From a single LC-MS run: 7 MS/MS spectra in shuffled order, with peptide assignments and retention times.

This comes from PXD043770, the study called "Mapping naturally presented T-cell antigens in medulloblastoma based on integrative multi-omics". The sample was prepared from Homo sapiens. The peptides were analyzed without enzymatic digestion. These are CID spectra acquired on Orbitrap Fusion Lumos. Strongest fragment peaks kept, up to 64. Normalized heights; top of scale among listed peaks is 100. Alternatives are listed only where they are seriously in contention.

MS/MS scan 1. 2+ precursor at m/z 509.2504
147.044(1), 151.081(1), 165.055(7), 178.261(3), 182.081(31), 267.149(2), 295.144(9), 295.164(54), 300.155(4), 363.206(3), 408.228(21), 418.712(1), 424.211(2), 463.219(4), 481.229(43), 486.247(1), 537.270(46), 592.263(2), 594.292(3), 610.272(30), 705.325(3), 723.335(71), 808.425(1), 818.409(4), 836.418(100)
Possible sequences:
- FFIEGELY (confidence 99%)
What each peak is: {"y1": 182.081, "y2": 295.164, "y3": 424.211, "y4": 481.229, "y5": 610.272, "b2": 295.144, "b3": 408.228, "b4": 537.270, "b5": 594.292, "b6": 723.335, "b7": 836.418, "y4-H2O": 463.219, "y5-H2O": 592.263, "b6-H2O": 705.325, "b7-H2O": 818.409, "a2": 267.149, "a7": 808.425, "int(IEG)": 300.155}
tR = 80.4 min

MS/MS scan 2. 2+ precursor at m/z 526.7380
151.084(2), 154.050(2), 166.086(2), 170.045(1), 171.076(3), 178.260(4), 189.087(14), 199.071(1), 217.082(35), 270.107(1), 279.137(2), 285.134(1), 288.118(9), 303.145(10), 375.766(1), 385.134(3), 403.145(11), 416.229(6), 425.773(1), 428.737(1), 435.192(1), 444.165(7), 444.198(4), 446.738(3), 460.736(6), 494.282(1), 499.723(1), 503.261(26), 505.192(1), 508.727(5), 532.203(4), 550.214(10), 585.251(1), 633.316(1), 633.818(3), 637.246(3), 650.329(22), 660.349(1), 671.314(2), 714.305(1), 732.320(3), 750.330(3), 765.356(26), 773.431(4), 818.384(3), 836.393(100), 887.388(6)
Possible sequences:
- SEADFSIHF (confidence 99%)
What each peak is: {"y1": 166.086, "y2": 303.145, "y3": 416.229, "y4": 503.261, "y5": 650.329, "y6": 765.356, "y7": 836.393, "b2": 217.082, "b3": 288.118, "b4": 403.145, "b5": 550.214, "b6": 637.246, "b7": 750.330, "b8": 887.388, "b8++": 444.198, "y2-H2O": 285.134, "y7-H2O": 818.384, "b2-H2O": 199.071, "b3-H2O": 270.107, "b4-H2O": 385.134, "b5-H2O": 532.203, "b7-H2O": 732.320, "b8-H2O++": 435.192, "a2": 189.087}
tR = 64.0 min

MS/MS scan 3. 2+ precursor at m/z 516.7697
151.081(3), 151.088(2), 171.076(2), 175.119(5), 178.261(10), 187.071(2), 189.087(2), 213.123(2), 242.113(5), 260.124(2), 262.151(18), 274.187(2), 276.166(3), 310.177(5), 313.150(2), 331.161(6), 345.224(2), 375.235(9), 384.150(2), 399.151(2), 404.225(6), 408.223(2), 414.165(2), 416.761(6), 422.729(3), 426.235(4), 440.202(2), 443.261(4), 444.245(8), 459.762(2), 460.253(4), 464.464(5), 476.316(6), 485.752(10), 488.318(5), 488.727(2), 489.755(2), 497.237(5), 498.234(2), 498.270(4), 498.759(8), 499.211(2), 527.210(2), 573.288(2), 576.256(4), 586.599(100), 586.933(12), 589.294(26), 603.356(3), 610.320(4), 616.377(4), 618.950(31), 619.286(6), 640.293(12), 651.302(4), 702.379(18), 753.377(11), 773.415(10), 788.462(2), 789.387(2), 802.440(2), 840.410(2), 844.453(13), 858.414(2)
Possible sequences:
- TSAAIEDAVR (confidence 99%)
What each peak is: {"y1": 175.119, "y2": 274.187, "y3": 345.224, "y4": 460.253, "y5": 589.294, "y6": 702.379, "y7": 773.415, "y8": 844.453, "y8++": 422.729, "b2": 189.087, "b3": 260.124, "b4": 331.161, "b5": 444.245, "b6": 573.288, "b9": 858.414, "b2-H2O": 171.076, "b3-H2O": 242.113, "b4-H2O": 313.150, "b5-H2O": 426.235, "b9-H2O": 840.410}
tR = 33.1 min

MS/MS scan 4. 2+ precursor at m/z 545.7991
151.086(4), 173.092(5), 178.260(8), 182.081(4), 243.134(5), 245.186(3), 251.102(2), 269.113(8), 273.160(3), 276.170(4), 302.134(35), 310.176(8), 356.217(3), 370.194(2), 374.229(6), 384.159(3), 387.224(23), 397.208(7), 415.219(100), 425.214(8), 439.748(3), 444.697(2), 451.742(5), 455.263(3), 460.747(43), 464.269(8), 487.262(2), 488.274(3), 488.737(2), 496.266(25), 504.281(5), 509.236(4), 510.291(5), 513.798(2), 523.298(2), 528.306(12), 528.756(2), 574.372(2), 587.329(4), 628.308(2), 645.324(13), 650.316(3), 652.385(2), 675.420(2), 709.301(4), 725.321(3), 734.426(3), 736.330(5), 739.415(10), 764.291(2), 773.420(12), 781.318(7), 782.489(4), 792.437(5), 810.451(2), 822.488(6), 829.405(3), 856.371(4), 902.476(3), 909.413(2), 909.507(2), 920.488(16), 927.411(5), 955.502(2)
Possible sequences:
- VAFKKTFSY (confidence 99%)
What each peak is: {"y1": 182.081, "y2": 269.113, "y5": 645.324, "y6": 773.420, "y7": 920.488, "y7++": 460.747, "y8++": 496.266, "b5": 574.372, "b6": 675.420, "b7": 822.488, "b8++": 455.263, "y2-H2O": 251.102, "y7-H2O": 902.476, "y7-H2O++": 451.742, "y8-H2O++": 487.262}
tR = 39.4 min

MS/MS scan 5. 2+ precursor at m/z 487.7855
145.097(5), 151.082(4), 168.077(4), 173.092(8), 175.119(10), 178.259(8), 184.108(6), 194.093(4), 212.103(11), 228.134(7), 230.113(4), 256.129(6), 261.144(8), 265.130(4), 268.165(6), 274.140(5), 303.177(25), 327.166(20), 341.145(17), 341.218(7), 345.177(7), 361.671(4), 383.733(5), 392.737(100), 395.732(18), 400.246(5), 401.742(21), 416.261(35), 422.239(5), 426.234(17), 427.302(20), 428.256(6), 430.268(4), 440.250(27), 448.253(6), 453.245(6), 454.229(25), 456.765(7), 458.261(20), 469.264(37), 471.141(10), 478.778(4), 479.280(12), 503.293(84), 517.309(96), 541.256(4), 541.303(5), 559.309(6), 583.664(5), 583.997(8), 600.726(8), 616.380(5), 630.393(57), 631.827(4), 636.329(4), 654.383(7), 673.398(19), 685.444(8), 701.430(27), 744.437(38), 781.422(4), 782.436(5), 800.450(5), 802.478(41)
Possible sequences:
- TATAITIQR (confidence 99%)
What each peak is: {"y1": 175.119, "y2": 303.177, "y3": 416.261, "y4": 517.309, "y5": 630.393, "y6": 701.430, "y7": 802.478, "y7++": 401.742, "b2": 173.092, "b3": 274.140, "b4": 345.177, "b5": 458.261, "b6": 559.309, "b8": 800.450, "y7-H2O++": 392.737, "y8-H2O++": 428.256, "b3-H2O": 256.129, "b4-H2O": 327.166, "b5-H2O": 440.250, "b6-H2O": 541.303, "b7-H2O": 654.383, "b8-H2O": 782.436, "a2": 145.097, "a5": 430.268, "prec-H2O++": 478.778}
tR = 32.7 min

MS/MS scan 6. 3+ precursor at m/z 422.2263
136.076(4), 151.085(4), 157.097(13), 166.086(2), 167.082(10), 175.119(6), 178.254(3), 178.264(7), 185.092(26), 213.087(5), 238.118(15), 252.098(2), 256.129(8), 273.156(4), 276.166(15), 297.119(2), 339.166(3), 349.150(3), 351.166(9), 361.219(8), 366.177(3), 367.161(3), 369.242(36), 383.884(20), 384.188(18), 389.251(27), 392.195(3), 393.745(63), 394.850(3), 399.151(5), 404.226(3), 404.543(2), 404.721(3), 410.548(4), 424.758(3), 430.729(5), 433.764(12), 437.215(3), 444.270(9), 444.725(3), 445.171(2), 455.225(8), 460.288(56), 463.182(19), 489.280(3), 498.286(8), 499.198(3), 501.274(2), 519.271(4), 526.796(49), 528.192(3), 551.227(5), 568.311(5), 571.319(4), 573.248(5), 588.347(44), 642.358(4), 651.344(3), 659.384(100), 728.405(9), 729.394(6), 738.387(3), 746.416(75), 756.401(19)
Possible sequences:
- DPGEEPPIVRR (confidence 99%)
What each peak is: {"y1": 175.119, "y6++": 369.242, "y7++": 433.764, "y8++": 498.286, "y9++": 526.796, "y10+++": 383.884, "b2": 213.087, "b4": 399.151, "b5": 528.192, "y7-H2O++": 424.758, "y8-H2O++": 489.280, "b3-H2O": 252.098, "a2": 185.092}
tR = 33.0 min

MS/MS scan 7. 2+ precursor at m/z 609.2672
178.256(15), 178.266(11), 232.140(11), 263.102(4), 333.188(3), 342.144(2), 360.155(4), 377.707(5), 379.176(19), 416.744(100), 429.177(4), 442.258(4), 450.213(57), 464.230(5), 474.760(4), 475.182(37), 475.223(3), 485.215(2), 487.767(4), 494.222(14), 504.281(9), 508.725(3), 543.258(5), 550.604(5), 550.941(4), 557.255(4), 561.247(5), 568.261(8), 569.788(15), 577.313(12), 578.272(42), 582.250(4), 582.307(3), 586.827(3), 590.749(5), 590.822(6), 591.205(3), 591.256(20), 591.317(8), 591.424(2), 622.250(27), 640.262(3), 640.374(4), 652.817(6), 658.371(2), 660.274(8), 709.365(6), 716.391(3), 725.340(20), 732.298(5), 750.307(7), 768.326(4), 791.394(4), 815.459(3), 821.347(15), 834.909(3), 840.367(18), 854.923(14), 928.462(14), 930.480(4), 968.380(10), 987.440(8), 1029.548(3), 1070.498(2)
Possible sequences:
- ETFDFQAM(ox)GR (confidence 99%)
What each peak is: {"y2": 232.140, "y3": 379.176, "y4": 450.213, "y5": 578.272, "y6": 725.340, "y7": 840.367, "y8": 987.440, "y8++": 494.222, "b5": 640.262, "b6": 768.326, "y5-NH3": 561.247, "y8-H2O++": 485.215, "b3-H2O": 360.155, "b4-H2O": 475.182, "b5-H2O": 622.250, "b6-H2O": 750.307, "b7-H2O": 821.347, "b8-H2O": 968.380, "int(FD)": 263.102}
tR = 44.4 min